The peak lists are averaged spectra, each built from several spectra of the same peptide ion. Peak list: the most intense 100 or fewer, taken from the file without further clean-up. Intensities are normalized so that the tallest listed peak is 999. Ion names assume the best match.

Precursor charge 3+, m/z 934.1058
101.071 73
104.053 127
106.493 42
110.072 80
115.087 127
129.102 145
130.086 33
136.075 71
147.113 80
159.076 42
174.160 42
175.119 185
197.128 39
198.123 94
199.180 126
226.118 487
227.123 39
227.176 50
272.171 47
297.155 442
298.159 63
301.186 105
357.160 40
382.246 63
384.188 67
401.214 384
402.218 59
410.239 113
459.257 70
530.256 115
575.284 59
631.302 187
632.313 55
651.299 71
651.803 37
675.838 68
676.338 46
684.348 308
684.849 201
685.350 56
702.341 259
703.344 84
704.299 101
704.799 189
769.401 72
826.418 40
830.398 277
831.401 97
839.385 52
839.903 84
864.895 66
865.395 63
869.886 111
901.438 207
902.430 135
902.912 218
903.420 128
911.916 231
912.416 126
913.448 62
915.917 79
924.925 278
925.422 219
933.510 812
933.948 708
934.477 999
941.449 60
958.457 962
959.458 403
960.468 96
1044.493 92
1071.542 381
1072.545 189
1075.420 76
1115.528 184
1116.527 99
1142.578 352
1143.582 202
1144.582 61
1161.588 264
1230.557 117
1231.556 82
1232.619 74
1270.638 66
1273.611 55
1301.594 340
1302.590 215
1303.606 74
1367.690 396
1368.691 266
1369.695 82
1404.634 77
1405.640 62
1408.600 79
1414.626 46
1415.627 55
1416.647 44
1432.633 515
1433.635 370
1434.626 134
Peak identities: 175.119: y1+ +R, 401.214: y3+ +PE, 530.256: y4+ +E, 631.302: y5+ +T, 702.341: y6+ +A, 830.398: y7+ +Q, 901.438: y8+ +A, 958.457: y9+ +G, 1071.542: y10+ +L, 1142.578: y11+ +A, 227.176: b2+ +LL, 769.401: b7+, 826.418: b8+ +G, 913.448: b9+ +S, 1044.493: b10+ +M, 1115.528: b11+ +A, 1230.557: b12+ +N[Deamidated], 1301.594: b13+ +A, 651.299: b13++, 1432.633: b14+ +M, 384.188: y3-NH3+, 675.838: y13-H2O++, 1414.626: b14-H2O+, 199.180: a2+, 1273.611: a13+, 1404.634: a14+, 101.071: immonium Q, 104.053: immonium M, 110.072: immonium H, 402.218: y3+ isotope, 632.313: y5+ isotope, 651.803: b13++ isotope, 676.338: y13-H2O++ isotope, 703.344: y6+ isotope, 831.401: y7+ isotope, 902.430: y8+ isotope, 903.420: y8+ 2nd isotope, 959.458: y9+ isotope, 960.468: y9+ 2nd isotope, 1072.545: y10+ isotope, 1116.527: b11+ isotope, 1143.582: y11+ isotope, 1144.582: y11+ 2nd isotope, 1231.556: b12+ isotope, 1302.590: b13+ isotope, 1303.606: b13+ 2nd isotope, 1405.640: a14+ isotope, 1415.627: b14-H2O+ isotope, 1416.647: b14-H2O+ 2nd isotope, 1433.635: b14+ isotope, 1434.626: b14+ 2nd isotope
ID: LLGSFNHGSMAN[Deamidated]AMPQ[Deamidated]ALGAQATEPER [very strong, 99%]
Modifications: deamidation on N12 and deamidation on Q16
Formula: C118H186N34O41S2
Calculated mass: 2799.2956 Da
Bonds covered: 19 of 26
Protein match: Pyruvate dehydrogenase [ubiquinone] (poxB, P07003)
Protein positions: 399-425
Stretches of unproven order: G3-H7, P15-Q16, P25-E26

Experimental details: This sample is of Escherichia coli origin. Acquired with HCD fragmentation.